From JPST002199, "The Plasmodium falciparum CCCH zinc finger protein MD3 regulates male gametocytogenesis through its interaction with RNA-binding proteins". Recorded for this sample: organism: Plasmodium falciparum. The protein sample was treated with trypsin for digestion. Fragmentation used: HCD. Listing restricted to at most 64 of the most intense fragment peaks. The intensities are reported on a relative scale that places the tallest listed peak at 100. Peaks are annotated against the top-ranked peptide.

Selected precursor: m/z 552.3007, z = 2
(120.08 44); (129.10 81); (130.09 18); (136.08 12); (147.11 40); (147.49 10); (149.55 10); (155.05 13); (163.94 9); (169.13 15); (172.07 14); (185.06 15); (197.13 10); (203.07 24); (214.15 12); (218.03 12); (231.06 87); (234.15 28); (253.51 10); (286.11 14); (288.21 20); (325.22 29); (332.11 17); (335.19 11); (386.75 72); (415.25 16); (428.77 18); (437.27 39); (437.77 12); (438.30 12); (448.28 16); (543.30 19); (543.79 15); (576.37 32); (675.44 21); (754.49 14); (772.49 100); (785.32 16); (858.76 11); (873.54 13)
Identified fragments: y1 +K = 147.11, y2 +S = 234.15, y3 +T = 335.19, y4 +L = 448.28, y5 +K = 576.37, y6 +V = 675.44, y7 +P = 772.49, y7++ = 386.75, y8 +T = 873.54, y8++ = 437.27, b2 +DD = 231.06, b3 +T = 332.11, y1-H2O = 129.10, y1-NH3 = 130.09, y7-H2O = 754.49, y8-NH3++ = 428.77, a2 = 203.07, precursor-H2O++ = 543.30, precursor-NH3++ = 543.79, internal-PVK = 325.22, internal-PVKL = 438.30
Ranked matches:
#1 DDTPVKLTSK | 99%
Elemental formula: C47H82N12O18 | Theoretical neutral mass: 1102.5870 Da | Precursor error: -0.1 ppm | Explained intensity: 72% | Bonds covered: 8 of 9 | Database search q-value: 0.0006 | Precursor neutral mass: 1102.587 Da | Residues whose order the peaks leave open: none